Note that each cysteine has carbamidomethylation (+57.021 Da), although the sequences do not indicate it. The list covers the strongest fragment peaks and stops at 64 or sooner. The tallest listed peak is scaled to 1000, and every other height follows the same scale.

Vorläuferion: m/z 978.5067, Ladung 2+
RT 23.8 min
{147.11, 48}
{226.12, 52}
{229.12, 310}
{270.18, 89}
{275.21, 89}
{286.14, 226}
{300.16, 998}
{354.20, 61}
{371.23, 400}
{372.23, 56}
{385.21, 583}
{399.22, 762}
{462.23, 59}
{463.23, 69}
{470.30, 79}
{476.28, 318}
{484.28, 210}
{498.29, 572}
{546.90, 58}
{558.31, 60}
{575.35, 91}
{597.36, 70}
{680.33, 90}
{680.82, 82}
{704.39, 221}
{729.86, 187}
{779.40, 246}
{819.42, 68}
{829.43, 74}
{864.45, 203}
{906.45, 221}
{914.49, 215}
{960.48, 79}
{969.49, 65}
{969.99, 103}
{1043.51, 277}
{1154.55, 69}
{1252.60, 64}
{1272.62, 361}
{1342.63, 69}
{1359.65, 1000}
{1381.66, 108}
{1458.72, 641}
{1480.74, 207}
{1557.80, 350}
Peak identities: 147.11 -> y1, 229.12 -> b2, 270.18 -> internal AVV, 275.21 -> y2, 286.14 -> internal DAV, 300.16 -> b3, 371.23 -> a4, 372.23 -> y3-NH3, 385.21 -> internal DAVV, 399.22 -> b4, 470.30 -> a5, 476.28 -> y4, 498.29 -> b5, 575.35 -> y5, 597.36 -> b6, 680.33 -> y12++, 704.39 -> y6, 729.86 -> y13++, 779.40 -> y14++, 819.42 -> y7, 864.45 -> y16++, 906.45 -> y8, 969.49 -> precursor-H2O++, 969.99 -> precursor-NH3++, 1043.51 -> y9, 1154.55 -> y10-NH3, 1272.62 -> y11, 1342.63 -> y12-NH3, 1359.65 -> y12, 1381.66 -> b13, 1458.72 -> y13, 1480.74 -> b14, 1557.80 -> y14
Best match: IDAVVVSTQHSDEVSNKK (99%)
Modifications: none
Chemical formula: C82H138N24O31
Precursor mass error: +1.5 ppm
Organism: Myxococcus xanthus
Neutral mass: 1954.999 Da

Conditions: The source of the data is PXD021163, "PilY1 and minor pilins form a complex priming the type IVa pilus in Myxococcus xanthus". Sampled organism(s): Myxococcus xanthus DK 1622. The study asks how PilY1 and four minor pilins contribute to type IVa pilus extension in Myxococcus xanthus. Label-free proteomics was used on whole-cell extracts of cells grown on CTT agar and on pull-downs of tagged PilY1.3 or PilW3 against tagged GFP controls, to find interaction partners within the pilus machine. Experimental condition: strain: DK1622 derivative. Protease used: trypsin. For these measurements the instrument was Q Exactive.